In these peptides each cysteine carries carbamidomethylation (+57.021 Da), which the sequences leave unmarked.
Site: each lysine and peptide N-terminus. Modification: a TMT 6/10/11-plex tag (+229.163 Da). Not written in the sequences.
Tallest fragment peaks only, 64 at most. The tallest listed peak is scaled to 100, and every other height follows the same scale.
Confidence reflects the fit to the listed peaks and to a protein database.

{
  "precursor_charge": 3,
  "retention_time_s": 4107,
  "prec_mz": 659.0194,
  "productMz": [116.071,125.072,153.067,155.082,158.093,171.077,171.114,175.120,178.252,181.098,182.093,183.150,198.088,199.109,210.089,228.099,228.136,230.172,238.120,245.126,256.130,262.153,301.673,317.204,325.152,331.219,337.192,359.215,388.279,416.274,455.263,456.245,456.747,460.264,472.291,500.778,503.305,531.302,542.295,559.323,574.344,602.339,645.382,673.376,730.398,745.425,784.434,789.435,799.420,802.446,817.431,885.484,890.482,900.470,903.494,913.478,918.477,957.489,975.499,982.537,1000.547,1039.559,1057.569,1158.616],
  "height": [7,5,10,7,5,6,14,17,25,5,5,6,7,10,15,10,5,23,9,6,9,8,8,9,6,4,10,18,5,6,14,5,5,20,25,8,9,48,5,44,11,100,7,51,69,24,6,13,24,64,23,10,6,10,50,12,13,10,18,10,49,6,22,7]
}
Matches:
- ETAAAGSTGPTGSVSPLSR | 0.99
Modified residues: only the fixed ones
Monoisotopic mass: 1974.0221 Da
Error: +7.2 ppm
Cleavages seen: 16 of 18
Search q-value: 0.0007
Protein's organism: Desulfitobacterium hafniense
Precursor neutral mass: 1974.036 Da
Residues whose order the peaks leave open: S13-V14, P16-L17
Fragment annotation:
internal GP: 155.082
y1-NH3: 158.093
internal PT-CO: 171.114
y1: 175.120
internal PT-H2O: 181.098
internal PT: 199.109
y4-NH3^2: 228.136
cleaved tag: 230.172
internal TGP-H2O: 238.120
y2-NH3: 245.126
internal TGP: 256.130
y2: 262.153
a1: 331.219
b1: 359.215
y4-NH3: 455.263
b2: 460.264
y4: 472.291
y10^2: 500.778
a3: 503.305
b3: 531.302
y5-NH3: 542.295
y5: 559.323
a4: 574.344
b4: 602.339
a5: 645.382
b5: 673.376
b6: 730.398
y7: 745.425
y8-H2O: 784.434
a7: 789.435
b7-H2O: 799.420
y8: 802.446
b7: 817.431
y9-H2O: 885.484
a8: 890.482
b8-H2O: 900.470
y9: 903.494
b8: 918.477
b9-H2O: 957.489
b9: 975.499
y10-H2O: 982.537
y10: 1000.547
y11-H2O: 1039.559
y11: 1057.569
y12: 1158.616

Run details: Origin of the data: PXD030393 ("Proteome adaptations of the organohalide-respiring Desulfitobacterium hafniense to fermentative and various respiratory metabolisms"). The analysed material came from Desulfitobacterium hafniense DCB-2. Recorded for this sample: strain: DCB-2; material: cells; extract: OFF-Gel peptide fraction; fraction: 08. The enzyme used for digestion was trypsin. Tandem mass spectra were obtained on Orbitrap Fusion Lumos by means of HCD fragmentation.